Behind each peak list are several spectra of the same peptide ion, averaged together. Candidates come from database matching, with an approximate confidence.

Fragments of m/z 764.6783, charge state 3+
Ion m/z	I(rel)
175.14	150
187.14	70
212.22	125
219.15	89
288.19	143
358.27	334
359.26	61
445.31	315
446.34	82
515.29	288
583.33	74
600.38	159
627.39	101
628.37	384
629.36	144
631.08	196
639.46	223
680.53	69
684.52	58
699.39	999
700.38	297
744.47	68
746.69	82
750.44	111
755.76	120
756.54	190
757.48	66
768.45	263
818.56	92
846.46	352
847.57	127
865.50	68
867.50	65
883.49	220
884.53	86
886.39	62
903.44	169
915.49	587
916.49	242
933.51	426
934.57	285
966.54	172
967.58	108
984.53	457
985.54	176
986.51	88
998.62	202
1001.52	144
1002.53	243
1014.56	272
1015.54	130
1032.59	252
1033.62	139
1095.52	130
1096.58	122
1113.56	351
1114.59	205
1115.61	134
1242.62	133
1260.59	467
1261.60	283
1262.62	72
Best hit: HFDDIAFSVFETDEGHSPNK - 99%
Chemical formula: C102H142N26O35; Theoretical neutral mass: 2291.0131 Da; Matched intensity: 77%; Bonds covered: 13 of 19; Order not fixed by the main ion series: H1-D4, G15-H16, P18-K20
Peaks accounted for: 699.39 (b6) | 915.49 (b8-H2O or b16-H2O²⁺) | 1260.59 (y11) | 984.53 (y9) | 933.51 (b8) | 628.37 (b5) | 846.46 (b7) | 1113.56 (y10) | 358.27 (y3) | 445.31 (y4) | 700.38 (b6 iso1) | 515.29 (b4) | 934.57 (b8 iso1) | 1261.60 (y11 iso1) | 1014.56 (b9-H2O) | 768.45 (y7) | 1032.59 (b9) | 639.46 (y6) | 883.49 (y8) | 1114.59 (y10 iso1) | 631.08 (y11²⁺) | 985.54 (y9 iso1) | 966.54 (y9-H2O) | 600.38 (a5) | 629.36 (b5 iso1) | 1033.62 (b9 iso1) | 1242.62 (y11-H2O) | 1015.54 (b9-H2O iso1) | 1095.52 (y10-H2O) | 847.57 (b7 iso1) | 750.44 (y7-H2O) | 967.58 (y9-H2O iso1) | 818.56 (b14-H2O²⁺ or a7) | 884.53 (y8 iso1) | 446.34 (y4 iso1) | 680.53 (y12²⁺) | 865.50 (y8-H2O) | 359.26 (y3 iso1)

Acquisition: The sample comes from Zea mays. The technique used to fragment the peptides was HCD. The fragment scans are low resolution (about ±0.5 m/z).